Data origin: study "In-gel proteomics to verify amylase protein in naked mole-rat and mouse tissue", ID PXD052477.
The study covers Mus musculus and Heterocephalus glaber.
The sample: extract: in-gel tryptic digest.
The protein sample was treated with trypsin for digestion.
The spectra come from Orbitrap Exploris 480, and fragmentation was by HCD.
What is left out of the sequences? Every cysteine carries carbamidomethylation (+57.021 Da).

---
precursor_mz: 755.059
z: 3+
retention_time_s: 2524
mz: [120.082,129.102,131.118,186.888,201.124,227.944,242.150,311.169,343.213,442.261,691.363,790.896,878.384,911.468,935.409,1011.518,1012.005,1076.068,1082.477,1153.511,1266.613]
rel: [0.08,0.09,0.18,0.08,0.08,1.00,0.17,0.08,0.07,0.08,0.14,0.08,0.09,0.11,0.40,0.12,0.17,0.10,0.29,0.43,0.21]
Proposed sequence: IQSLLEGQKIAFGGETDEATR 90%
Chemical formula: C97H159N27O35
Calculated monoisotopic mass: 2262.1492 Da
Share of listed intensity explained: 53%
Measured neutral mass: 2262.155 Da
Fragment annotation:
1153.511 → y11
935.409 → y9
1082.477 → y10
1266.613 → y12
242.150 → b2
1011.518 → y19²⁺
911.468 → y17²⁺
878.384 → y8
442.261 → b4
120.082 → F immonium
201.124 → SL internal
311.169 → b3-H2O